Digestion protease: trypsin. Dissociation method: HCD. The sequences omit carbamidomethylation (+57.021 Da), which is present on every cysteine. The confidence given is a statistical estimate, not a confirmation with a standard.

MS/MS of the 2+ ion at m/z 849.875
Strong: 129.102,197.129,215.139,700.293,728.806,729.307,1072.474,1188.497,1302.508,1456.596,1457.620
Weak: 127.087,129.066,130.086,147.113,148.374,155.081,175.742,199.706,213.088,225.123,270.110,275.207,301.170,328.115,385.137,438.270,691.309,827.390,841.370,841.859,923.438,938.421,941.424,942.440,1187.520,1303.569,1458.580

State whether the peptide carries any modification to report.
No, none to report.

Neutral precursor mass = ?
1697.735 Da; that is (m/z − 1.00728) times 2.

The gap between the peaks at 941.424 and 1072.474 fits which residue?
Here the gap is 131.050, a match for methionine (M) with its residue mass of 131.040.

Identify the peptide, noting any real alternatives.
EIGPDDMNMEEYKK
ID confidence: 0.99

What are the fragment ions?
a(2) 215.139, y(12)^2 iso1 729.307, y(12)^2 728.806, y(1)-H2O 129.102, y(8) 1072.474, y(11)^2 700.293, y(12) 1456.596, y(6) 827.390, y(1) 147.113, internal GPDD 385.137, y(7) 941.424, p-NH3^2 841.370, y(3) 438.270, y(9) 1187.520, y(2) 275.207, internal GPD 270.110, internal GP 155.081, internal PDD 328.115, y(1)-NH3 130.086, b(2)-H2O 225.123, internal GP-CO 127.087, y(7)-H2O 923.438, internal PD 213.088

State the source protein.
Ubiquitin carboxyl-terminal hydrolase 28 (USP28, Q96RU2), residues 874 to 887.